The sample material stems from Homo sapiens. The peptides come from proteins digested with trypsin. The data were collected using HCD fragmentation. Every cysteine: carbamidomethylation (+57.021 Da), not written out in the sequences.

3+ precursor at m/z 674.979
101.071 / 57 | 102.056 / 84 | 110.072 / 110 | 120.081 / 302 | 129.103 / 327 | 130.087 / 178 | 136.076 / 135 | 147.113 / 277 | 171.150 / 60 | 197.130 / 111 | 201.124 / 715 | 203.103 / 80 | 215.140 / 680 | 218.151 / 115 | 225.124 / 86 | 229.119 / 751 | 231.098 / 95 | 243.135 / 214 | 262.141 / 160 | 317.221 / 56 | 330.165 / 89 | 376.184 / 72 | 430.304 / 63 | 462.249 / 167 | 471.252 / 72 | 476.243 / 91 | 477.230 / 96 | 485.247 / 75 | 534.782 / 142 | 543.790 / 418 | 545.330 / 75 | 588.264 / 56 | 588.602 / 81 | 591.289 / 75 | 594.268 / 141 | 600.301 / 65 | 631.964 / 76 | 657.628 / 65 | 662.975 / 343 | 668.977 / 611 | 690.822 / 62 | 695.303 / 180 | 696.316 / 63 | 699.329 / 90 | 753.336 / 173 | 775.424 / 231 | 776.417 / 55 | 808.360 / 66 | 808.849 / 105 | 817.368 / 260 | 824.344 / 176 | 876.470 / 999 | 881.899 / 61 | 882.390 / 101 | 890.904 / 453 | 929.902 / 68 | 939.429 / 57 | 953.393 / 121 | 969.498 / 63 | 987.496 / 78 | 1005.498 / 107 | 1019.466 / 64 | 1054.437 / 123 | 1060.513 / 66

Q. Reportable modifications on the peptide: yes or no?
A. No, there is none to report.

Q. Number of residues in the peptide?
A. The peptide has 17 residues.

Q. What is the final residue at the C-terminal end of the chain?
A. It is lysine (K).

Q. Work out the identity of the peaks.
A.
immonium Q: 101.071
a1: 102.056
immonium H: 110.072
immonium F: 120.081
y1-H2O: 129.103
y1-NH3: 130.087
y1: 147.113
internal TE-CO: 203.103
a2: 215.140
b2-H2O: 225.124
internal TE: 231.098
b2: 243.135
y2: 262.141
y3: 376.184
b8-H2O++: 476.243
y4: 477.230
b8++: 485.247
b10-H2O++: 591.289
y15+++: 594.268
b10++: 600.301
y16+++: 631.964
precursor-H2O+++: 668.977
y6: 695.303
b12-H2O++: 699.329
y13++: 753.336
b6: 775.424
y14-H2O++: 808.360
y14-NH3++: 808.849
y14++: 817.368
y7: 824.344
y15-H2O++: 881.899
y15-NH3++: 882.390
y15++: 890.904
b16-H2O++: 929.902
y8: 953.393
b8: 969.498
y9: 1054.437

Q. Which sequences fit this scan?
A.
* ELFQTRGHTEESMTNDK, probability 99%